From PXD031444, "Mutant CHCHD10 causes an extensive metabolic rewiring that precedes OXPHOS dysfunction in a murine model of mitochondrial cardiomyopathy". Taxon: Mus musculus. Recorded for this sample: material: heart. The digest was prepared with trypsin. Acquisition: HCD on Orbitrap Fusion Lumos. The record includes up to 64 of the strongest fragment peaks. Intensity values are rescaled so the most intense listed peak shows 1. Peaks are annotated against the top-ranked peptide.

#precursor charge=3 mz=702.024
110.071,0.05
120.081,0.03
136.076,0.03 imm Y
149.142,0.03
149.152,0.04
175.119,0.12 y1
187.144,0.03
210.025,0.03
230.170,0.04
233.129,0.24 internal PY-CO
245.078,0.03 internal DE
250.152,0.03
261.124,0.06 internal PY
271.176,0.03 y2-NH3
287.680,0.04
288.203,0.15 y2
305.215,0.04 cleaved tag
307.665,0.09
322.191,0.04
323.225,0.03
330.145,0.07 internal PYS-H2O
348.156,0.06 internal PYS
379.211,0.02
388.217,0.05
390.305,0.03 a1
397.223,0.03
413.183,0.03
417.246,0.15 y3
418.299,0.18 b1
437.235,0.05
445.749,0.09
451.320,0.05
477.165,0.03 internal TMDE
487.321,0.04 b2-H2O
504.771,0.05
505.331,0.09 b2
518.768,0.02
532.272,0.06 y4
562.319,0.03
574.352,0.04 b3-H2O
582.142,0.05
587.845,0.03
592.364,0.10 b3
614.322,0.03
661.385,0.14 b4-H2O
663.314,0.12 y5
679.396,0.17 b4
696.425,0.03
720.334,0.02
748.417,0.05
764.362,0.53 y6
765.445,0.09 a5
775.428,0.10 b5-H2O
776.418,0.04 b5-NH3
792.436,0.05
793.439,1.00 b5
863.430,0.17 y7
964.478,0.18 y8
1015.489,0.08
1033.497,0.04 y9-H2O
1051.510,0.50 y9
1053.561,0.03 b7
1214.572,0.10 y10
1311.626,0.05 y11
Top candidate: [+304.2071]-ISSSNPYSTVTMDELR (confidence 99%)
Modifications: a TMTpro tag on the N-terminus; Monoisotopic mass: 2103.0479 Da; Intensity explained: 79%; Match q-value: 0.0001; Protein: Alpha-actinin-2 (Actn2, Q9JI91); Order not fixed by the main ion series: none